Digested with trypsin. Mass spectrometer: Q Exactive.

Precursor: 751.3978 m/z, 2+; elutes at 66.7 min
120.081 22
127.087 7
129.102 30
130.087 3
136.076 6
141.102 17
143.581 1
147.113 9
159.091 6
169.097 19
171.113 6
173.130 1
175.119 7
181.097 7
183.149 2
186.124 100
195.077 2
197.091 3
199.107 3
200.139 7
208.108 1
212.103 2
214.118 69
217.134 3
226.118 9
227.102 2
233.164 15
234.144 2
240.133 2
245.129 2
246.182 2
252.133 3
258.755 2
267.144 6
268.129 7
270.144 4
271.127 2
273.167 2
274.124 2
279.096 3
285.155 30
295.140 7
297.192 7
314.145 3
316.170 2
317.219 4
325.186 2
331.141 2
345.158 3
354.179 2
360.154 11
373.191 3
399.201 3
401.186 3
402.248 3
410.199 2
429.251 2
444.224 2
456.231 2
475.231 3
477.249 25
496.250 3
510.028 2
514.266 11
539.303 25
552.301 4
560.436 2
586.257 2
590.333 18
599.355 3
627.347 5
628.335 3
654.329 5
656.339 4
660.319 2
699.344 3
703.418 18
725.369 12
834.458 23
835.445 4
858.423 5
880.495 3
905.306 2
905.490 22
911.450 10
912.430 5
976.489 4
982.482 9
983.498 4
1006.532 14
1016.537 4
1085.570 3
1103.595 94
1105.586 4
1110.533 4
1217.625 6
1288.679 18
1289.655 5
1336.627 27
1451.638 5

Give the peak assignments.
y1 (147.113); y2 (246.182); y3 (317.219); y4 (477.249); y5 (590.333); y6 (703.418); y7 (834.458); y8 (905.490); y9 (1006.532); y10 (1103.595); y10++ (552.301); y11 (1217.625); y12 (1288.679); b2 (214.118); b3 (285.155); b4 (399.201); b5 (496.250); y1-H2O (129.102); y1-NH3 (130.087); b2-NH3 (197.091); b3-H2O (267.144); b3-NH3 (268.129); a2 (186.124); int. VA (171.113); int. PT-H2O (181.097); int. PT (199.107); int. NP (212.103); int. PTA-H2O (252.133); int. PTA (270.144); int. LC[Carbamidomethyl] (274.124); int. AML (316.170); int. C[Carbamidomethyl]AV (331.141); int. LC[Carbamidomethyl]A (345.158); int. PTAM (401.186); int. AMLL (429.251); int. LC[Carbamidomethyl]AV (444.224); int. PTAML (514.266)

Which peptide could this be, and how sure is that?
NVANPTAMLLC[Carbamidomethyl]AVK
Confidence: confident
Other contenders: none close

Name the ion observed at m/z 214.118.
The peak at m/z 214.118 is the ion b2, which here means the first 2 residues (NV), charge 1+.

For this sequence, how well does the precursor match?
Calc. m/z 751.3969, error +1.2 ppm.

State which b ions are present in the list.
b2, b3, b4 and b5.

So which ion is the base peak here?
The ion observed at m/z 186.124 is a2. It represents the first 2 residues (NV), charge 1+, minus CO.